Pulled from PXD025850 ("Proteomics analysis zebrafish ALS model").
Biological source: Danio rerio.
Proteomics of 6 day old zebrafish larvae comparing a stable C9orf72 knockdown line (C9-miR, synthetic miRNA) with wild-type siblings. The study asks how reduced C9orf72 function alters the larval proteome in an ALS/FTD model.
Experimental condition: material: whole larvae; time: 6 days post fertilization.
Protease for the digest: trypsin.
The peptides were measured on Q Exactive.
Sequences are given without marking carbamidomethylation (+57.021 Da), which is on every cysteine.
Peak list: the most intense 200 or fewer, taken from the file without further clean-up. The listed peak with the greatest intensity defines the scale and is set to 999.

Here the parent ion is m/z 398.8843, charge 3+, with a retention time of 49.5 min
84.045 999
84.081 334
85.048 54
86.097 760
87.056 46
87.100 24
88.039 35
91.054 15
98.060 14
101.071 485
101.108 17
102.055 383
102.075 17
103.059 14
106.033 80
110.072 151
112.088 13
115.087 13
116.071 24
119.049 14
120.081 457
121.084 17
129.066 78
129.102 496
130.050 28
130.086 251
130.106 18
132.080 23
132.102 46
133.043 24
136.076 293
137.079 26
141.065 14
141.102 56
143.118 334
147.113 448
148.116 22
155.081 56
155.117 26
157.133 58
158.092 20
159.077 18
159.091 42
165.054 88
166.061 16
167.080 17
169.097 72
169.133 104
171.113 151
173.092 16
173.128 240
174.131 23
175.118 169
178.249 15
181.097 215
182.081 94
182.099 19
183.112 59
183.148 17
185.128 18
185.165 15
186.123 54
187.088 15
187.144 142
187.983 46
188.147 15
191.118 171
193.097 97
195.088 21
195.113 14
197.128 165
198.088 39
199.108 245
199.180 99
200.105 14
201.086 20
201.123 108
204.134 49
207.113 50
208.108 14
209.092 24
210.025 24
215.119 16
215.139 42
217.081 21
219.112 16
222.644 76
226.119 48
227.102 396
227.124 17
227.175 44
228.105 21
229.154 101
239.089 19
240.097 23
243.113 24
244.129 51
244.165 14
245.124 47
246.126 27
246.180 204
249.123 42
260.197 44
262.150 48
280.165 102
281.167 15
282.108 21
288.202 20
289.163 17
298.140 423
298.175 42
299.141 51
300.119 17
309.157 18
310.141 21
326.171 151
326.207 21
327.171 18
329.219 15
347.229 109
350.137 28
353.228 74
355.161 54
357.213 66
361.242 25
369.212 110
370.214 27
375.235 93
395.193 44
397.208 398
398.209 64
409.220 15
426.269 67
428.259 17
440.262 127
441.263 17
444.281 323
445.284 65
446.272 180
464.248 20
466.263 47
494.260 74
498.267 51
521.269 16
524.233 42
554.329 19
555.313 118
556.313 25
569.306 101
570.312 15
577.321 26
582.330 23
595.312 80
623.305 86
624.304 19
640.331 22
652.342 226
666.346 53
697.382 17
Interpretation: VPEAPEQPTVK (very high)
Modifications: none
Elemental formula: C53H87N13O18
Matched intensity: 46%
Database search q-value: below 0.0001
Protein match: Titin isoform X1 (ttn.1, A0AC58GHJ4)
Taxon: Danio rerio
Peaks accounted for:
- y1, 147.113
- y2, 246.180
- y3, 347.229
- y4, 444.281
- y4++, 222.644
- b2, 197.128
- b3, 326.171
- b4, 397.208
- b5, 494.260
- b6, 623.305
- y1-H2O, 129.102
- y1-NH3, 130.086
- y2-NH3, 229.154
- y3-H2O, 329.219
- y4-H2O, 426.269
- y5-H2O, 554.329
- y5-NH3, 555.313
- a2, 169.133
- a3, 298.175
- a4, 369.212
- a5, 466.263
- a6, 595.312
- internal PEA, 298.140
- internal PEQ, 355.161
- internal PEAP, 395.193
- internal PEAPE, 524.233
- imm E-H2O, 84.045
- imm K-NH3, 84.081
- imm Q, 101.071
- imm K, 101.108
- imm E, 102.055
- imm E-H2O isotope, 85.048
- imm Q isotope, 102.075
- imm E isotope, 103.059
- y1-H2O isotope, 130.106
- y1 isotope, 148.116
- internal PEA isotope, 299.141
- a4 isotope, 370.214
- b4 isotope, 398.209
- y4 isotope, 445.284
- y5-NH3 isotope, 556.313
- b6 isotope, 624.304